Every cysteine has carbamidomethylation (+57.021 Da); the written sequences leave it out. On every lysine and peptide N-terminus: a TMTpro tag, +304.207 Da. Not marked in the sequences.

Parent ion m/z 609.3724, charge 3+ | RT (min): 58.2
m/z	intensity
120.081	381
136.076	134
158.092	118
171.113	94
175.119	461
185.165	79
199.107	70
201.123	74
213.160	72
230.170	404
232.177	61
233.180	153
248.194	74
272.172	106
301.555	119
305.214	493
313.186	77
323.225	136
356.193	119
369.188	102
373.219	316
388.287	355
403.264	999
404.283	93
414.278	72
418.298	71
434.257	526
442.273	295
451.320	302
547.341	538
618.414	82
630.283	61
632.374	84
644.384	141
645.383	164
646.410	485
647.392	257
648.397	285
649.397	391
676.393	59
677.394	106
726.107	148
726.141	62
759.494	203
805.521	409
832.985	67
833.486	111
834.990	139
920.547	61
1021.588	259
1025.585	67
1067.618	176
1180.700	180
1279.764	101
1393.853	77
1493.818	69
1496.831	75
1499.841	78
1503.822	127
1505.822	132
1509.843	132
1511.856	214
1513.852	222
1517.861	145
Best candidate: ELVLFDKPTR
Confidence: 50%
Other candidates: EIVLFDKPTR, 50%
The I/L forms fit the peaks equally well.
Matched peaks (first sequence): 120.081 [imm. F] | 158.092 [y1-NH3] | 171.113 [int PT-CO] | 175.119 [y1] | 185.165 [int LV-CO] | 199.107 [int PT] | 213.160 [int LV] | 305.214 [tag ion] | 356.193 [y3-NH3] | 373.219 [y3] | 403.264 [y4++] | 434.257 [b1] | 547.341 [b2] | 618.414 [a3] | 646.410 [b3] | 759.494 [b4] | 805.521 [y4] | 920.547 [y5] | 1021.588 [b6] | 1067.618 [y6] | 1180.700 [y7] | 1279.764 [y8]

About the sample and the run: The analysed material came from Rattus norvegicus. Conditions of this sample: material: whole brain. Digest: trypsin. Fragment spectra were generated by HCD and measured on Orbitrap Fusion.